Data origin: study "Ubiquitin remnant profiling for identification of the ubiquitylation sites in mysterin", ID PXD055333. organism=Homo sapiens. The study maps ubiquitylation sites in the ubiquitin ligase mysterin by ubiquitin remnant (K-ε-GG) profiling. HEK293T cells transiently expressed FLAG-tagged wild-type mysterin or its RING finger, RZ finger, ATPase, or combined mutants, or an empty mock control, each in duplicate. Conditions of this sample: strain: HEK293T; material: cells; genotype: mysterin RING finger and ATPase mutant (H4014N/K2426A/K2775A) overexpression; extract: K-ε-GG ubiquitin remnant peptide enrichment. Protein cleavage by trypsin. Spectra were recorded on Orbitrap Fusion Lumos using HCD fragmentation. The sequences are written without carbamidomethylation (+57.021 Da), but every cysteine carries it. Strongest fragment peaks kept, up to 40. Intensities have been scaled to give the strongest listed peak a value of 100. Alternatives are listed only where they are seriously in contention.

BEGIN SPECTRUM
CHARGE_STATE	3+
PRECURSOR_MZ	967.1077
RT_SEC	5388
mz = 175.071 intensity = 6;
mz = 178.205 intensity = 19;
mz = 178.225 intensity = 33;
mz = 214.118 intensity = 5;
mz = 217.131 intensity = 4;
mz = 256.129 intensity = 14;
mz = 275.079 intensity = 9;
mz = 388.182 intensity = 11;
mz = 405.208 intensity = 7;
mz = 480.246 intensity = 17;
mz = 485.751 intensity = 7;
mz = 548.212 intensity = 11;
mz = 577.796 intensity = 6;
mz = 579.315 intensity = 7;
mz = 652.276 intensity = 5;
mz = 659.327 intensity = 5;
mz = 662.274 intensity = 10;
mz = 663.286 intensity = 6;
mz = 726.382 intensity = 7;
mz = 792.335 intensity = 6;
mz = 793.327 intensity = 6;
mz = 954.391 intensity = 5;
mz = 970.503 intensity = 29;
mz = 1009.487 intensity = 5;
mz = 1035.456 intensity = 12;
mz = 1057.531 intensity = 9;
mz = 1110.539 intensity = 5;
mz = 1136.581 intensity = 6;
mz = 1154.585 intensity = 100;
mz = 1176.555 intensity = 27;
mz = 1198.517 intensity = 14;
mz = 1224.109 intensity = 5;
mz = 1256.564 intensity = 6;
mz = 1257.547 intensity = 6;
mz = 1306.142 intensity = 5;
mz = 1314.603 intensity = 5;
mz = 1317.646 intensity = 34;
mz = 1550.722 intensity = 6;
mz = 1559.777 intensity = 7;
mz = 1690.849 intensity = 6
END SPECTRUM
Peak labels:
480.246 y4
579.315 y5
726.382 y6
970.503 y8
485.751 y8 2+
1057.531 y9
1154.585 y10
577.796 y10 2+
1317.646 y11
659.327 y11 2+
1559.777 y12
1690.849 y13
1176.555 y19 2+
1256.564 y20 2+
175.071 b2
388.182 b4
548.212 b5
792.335 b7
1136.581 y10-H2O
256.129 b3-H2O
214.118 internal VN
275.079 internal NC
652.276 internal DMK[GG]Y
662.274 internal PFSSQD
Peptide matches:
#1 SSVNCPFSSQDMK[GG]YPSPFFVFGEK | 99%
Modifications: a diglycine remnant of ubiquitin on K13 | Protein match: ATP-dependent RNA helicase A (DHX9, Q08211) | Protein positions: 1025-1048